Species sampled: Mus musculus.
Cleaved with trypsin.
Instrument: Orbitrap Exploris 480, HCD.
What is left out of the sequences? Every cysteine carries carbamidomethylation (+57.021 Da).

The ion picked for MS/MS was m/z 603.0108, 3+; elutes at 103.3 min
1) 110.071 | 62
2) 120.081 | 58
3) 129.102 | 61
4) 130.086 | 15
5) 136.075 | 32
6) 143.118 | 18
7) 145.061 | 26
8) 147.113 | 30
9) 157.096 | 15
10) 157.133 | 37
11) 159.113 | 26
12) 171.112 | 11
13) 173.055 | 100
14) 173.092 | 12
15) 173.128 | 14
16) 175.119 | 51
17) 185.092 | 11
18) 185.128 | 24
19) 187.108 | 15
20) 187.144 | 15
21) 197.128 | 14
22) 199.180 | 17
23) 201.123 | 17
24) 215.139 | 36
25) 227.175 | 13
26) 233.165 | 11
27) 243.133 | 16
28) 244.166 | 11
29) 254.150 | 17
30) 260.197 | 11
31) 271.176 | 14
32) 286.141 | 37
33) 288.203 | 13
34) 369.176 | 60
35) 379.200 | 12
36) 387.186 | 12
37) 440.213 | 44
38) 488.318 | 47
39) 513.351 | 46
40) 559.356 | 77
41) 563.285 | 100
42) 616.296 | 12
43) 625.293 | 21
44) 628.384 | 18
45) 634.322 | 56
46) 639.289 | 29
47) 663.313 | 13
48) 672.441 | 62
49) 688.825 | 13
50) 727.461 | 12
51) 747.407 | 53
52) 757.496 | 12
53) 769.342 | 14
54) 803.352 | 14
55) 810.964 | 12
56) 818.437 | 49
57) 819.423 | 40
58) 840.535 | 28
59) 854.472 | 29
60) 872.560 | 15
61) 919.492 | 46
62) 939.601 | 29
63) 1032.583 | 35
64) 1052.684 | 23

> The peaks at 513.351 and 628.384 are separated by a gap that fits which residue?
It works out to 115.033, which fits aspartate (D) (residue mass 115.027).

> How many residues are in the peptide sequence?
The peptide has 17 residues.

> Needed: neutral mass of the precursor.
1806.011 Da [(m/z − 1.00728) × 3].

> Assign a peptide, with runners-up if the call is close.
1. VSGGTDTHLVLVDLRPK [very high, 99%]

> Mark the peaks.
110.071 (immonium H); 129.102 (y1-H2O); 130.086 (y1-NH3); 147.113 (y1); 159.113 (a2); 187.108 (b2); 244.166 (y2); 513.351 (y4); 628.384 (y5); 810.964 (y15++); 840.535 (y7); 854.472 (y16++); 939.601 (y8); 1052.684 (y9)